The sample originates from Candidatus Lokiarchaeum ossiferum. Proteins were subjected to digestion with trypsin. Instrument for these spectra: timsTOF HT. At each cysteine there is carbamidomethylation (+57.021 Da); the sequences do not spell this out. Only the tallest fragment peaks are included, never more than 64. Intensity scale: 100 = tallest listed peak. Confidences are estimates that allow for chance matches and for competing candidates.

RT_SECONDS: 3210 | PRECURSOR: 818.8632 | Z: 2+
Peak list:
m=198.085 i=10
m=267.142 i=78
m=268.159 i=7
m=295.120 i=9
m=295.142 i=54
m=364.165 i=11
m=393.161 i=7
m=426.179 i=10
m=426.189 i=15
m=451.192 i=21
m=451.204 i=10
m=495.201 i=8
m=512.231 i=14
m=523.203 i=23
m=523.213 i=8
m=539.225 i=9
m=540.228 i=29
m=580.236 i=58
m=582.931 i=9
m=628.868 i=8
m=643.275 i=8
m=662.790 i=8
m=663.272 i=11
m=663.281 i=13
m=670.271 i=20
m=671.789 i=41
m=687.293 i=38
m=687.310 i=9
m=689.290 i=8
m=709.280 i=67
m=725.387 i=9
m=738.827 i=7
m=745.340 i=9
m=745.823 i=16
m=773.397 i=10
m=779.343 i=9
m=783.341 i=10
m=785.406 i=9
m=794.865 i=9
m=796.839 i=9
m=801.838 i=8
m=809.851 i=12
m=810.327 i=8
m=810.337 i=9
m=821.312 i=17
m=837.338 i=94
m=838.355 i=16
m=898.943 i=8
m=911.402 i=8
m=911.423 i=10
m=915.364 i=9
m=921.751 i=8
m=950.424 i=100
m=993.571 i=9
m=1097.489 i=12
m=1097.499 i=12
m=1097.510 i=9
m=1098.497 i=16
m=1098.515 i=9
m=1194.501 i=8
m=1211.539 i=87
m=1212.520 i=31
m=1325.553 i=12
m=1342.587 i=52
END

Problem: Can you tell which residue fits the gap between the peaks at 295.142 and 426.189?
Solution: Spacing 131.047 -> methionine (M), residue mass 131.040.

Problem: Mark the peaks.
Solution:
  364.165 y3
  451.192 y4
  580.236 y5
  709.280 y6
  837.338 y7
  950.424 y8
  1097.489 y9
  1211.539 y10
  1342.587 y11
  671.789 y11++
  295.142 b2
  426.189 b3
  540.228 b4
  687.293 b5
  1194.501 y10-NH3
  1325.553 y11-NH3
  662.790 y11-H2O++
  663.281 y11-NH3++
  523.203 b4-NH3
  670.271 b5-NH3
  783.341 b6-NH3
  911.402 b7-NH3
  512.231 a4
  809.851 precursor-H2O++
  810.337 precursor-NH3++
  393.161 int(FMN)
  1098.497 y9 isotope

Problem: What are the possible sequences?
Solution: FFMNFIQEESCGK (prob. 99%)

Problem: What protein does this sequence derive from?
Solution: 4Fe-4S ferredoxin-type domain-containing protein (NEF87_001208, A0ABY6HN34), residues 483 to 495.